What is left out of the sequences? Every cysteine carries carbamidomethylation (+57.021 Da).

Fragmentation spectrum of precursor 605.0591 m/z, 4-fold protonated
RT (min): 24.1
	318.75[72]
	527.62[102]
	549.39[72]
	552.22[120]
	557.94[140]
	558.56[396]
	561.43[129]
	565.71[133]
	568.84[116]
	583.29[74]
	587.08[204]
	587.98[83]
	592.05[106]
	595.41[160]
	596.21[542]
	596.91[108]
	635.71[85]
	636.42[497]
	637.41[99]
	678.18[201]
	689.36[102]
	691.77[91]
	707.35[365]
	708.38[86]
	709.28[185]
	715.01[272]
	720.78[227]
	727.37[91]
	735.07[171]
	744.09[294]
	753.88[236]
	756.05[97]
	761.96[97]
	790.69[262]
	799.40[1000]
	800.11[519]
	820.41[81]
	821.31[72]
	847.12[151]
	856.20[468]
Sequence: GTVQTEEK[Label:13C(6)]PR[Label:13C(6)]EDSQLASMQHK[Label:13C(6)]
Est. probability: 99%
Calculated monoisotopic mass: 2416.2151 Da; Mass error: -3.2 ppm; Share of listed intensity explained: 48%; Cleavages seen: 8 of 20; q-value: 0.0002; Order taken from the database: G1-T2, V3-Q4, T5-E7, K8-D12, S13-Q14, M18-K21
Ion assignments:
	318.75[72] (y5^2+)
	527.62[102] (unknown)
	549.39[72] (y4)
	552.22[120] (unknown)
	557.94[140] (unknown)
	558.56[396] (y14^3+)
	561.43[129] (unknown)
	565.71[133] (unknown)
	568.84[116] (unknown)
	583.29[74] (unknown)
	587.08[204] (unknown)
	587.98[83] (unknown)
	592.05[106] (unknown)
	595.41[160] (unknown)
	596.21[542] (unknown)
	596.91[108] (unknown)
	635.71[85] (unknown)
	636.42[497] (y5)
	637.41[99] (y5 M+1)
	678.18[201] (y17^3+)
	689.36[102] (y6-18)
	691.77[91] (b12^2+)
	707.35[365] (y6)
	708.38[86] (y6 M+1)
	709.28[185] (unknown)
	715.01[272] (unknown)
	720.78[227] (unknown)
	727.37[91] (b7-18)
	735.07[171] (unknown)
	744.09[294] (unknown)
	753.88[236] (y19^3+)
	756.05[97] (unknown)
	761.96[97] (unknown)
	790.69[262] (unknown)
	799.40[1000] (b14^2+)
	800.11[519] (unknown)
	820.41[81] (y7)
	821.31[72] (unknown)
	847.12[151] (b15-18^2+)
	856.20[468] (b15^2+)

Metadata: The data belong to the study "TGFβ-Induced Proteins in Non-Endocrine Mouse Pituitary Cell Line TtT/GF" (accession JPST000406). Material from Mus musculus was analysed. The sample: strain: TtT/GF; material: cultured cells; silac mix: vehicle (light) and TGFβ (heavy); fraction: fraction 10. Proteolytic enzyme: trypsin. The peptides were measured on LTQ Orbitrap. Fragment masses are of low resolution, good to about 0.5 m/z.